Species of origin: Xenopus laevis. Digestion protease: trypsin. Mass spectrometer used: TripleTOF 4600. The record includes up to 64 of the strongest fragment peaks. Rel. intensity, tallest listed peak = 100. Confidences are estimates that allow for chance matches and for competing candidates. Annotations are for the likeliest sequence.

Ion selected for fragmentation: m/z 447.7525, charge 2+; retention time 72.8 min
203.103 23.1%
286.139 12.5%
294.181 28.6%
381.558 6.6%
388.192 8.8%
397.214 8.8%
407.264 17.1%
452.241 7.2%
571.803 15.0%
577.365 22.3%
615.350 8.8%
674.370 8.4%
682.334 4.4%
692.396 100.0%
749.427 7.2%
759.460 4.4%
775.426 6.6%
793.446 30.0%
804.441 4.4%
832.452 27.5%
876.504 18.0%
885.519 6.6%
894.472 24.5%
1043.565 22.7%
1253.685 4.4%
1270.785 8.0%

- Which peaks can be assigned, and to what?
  {"y2": 294.181, "y3": 407.264, "y5": 577.365, "y6": 692.396, "y7": 793.446, "b2": 203.103, "y7-H2O": 775.426, "internal DGI": 286.139}

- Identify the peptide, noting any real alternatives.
  TTDGILFK
Chance of being right: 99%

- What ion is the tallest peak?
  m/z 692.396 is labelled y6, which refers to the last 6 residues (DGILFK), charge 1+.

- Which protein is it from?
  LOC100101274 protein (cgl.2.L, Q5U4L0), residues 178 to 185; it is shared, with other genes numbering 6.

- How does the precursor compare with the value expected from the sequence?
  +5.2 ppm, based on a calculated m/z of 447.7502.

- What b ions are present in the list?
  b2.